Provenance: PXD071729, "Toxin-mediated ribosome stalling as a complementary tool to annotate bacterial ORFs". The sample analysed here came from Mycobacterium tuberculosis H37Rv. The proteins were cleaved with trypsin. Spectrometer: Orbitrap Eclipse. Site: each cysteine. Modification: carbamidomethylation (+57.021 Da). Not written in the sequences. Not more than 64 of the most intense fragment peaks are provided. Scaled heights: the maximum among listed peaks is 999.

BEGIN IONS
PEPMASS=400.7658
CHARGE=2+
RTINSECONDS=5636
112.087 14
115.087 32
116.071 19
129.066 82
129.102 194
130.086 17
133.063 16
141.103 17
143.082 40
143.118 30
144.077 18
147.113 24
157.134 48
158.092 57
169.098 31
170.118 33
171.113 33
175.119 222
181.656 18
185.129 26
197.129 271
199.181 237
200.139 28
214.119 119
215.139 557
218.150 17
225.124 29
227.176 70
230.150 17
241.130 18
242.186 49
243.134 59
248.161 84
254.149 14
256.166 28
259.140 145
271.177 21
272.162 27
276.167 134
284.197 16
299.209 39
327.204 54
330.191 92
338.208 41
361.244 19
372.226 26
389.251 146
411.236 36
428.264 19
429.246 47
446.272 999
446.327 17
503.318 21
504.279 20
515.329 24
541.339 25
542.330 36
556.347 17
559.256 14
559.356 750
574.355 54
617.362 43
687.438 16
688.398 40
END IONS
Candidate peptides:
1. LLAAALKT | very likely
Mods: none | Theoretical neutral mass: 799.5167 Da | Mass error: +0.4 ppm | Bond coverage: 5 of 7 | Species: Mycobacterium tuberculosis | Observed mass: 799.517 Da
Fragment matches: 248.161 y2; 361.244 y3; 503.318 y5; 574.355 y6; 687.438 y7; 227.176 b2; 230.150 y2-H2O; 556.347 y6-H2O; 199.181 a2